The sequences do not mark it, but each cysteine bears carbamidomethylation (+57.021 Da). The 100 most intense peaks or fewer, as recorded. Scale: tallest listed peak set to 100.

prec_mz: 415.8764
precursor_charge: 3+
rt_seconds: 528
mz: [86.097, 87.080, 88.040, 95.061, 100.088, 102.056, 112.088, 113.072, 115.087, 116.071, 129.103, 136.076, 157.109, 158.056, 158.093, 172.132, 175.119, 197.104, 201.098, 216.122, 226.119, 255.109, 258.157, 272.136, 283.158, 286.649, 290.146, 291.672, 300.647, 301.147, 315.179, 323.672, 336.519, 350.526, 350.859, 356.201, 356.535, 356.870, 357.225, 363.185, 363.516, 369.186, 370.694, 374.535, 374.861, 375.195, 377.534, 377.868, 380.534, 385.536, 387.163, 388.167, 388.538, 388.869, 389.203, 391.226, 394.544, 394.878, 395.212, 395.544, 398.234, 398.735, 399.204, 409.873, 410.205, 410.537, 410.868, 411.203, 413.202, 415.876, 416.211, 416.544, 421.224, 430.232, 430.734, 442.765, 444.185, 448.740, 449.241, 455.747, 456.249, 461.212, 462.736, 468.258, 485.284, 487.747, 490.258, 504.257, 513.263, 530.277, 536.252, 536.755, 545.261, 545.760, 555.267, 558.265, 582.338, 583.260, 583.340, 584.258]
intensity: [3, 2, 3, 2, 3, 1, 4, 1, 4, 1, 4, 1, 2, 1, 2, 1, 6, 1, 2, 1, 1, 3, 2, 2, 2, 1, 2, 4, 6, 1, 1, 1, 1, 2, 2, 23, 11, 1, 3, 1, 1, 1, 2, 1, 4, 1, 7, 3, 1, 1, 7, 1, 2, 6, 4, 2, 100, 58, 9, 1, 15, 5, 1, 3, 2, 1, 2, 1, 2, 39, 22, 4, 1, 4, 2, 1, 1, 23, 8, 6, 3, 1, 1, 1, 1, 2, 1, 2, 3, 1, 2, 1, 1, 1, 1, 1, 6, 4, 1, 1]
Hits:
- DRDGRPQVM(ox)R (0.90)
Theoretical neutral mass: 1244.6044 Da
Matched intensity: 70%
Bond coverage: 8 of 9
Source protein: Tenascin-X (TNXB, P22105)
Location: 2772-2781
Organism: Homo sapiens
Measured neutral mass: 1244.607 Da
Residues whose order the peaks leave open: P6-Q7
Identified fragments: prec-CH4SO+++ 394.544, prec-CH4SO+++ iso1 394.878, prec+++ 415.876, prec+++ iso1 416.211, y7-CH4SO++ 398.234, prec-CH4SO+++ iso2 395.212, y9+++ 377.534, b3+ 387.163, y8-CH4SO++ 455.747, b5++ 300.647, y1+ 175.119, y5-CH4SO+ 582.338, y7-CH4SO++ iso1 398.735, imm. R-NH3 112.088, prec+++ iso2 416.544, y5-CH4SO++ 291.672, y7++ 430.232, b5-NH3+ 583.260, a1+ 88.040, b2-NH3+ 255.109, y8-CH4SO++ iso1 456.249, y3-CH4SO+ 357.225, y9+++ iso1 377.868, prec-H2O+++ 409.873, b2+ 272.136, prec-H2O+++ iso1 410.205, y2-CH4SO+ 258.157, y8++ 487.747, y1-NH3+ 158.093, y1-H2O+ 157.109, b9++ 536.252, b7++ 413.202, y7++ iso1 430.734, y5++ 323.672, prec-CH4SO+++ iso3 395.544, b4+ 444.185, b8++ 462.736, y4-CH4SO+ 485.284, prec-H2O+++ iso2 410.537, b9++ iso1 536.755, b5-NH3+ iso1 584.258, y5-CH4SO+ iso1 583.340, b5++ iso1 301.147, y3+ 421.224, b3+ iso1 388.167

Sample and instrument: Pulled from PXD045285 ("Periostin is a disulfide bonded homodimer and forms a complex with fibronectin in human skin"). The origin of the sample is Homo sapiens. Conditions of this sample: material: skin; fraction: upper gel band. Proteins were subjected to digestion with trypsin. Precursors were fragmented using HCD; instrument: Orbitrap Eclipse.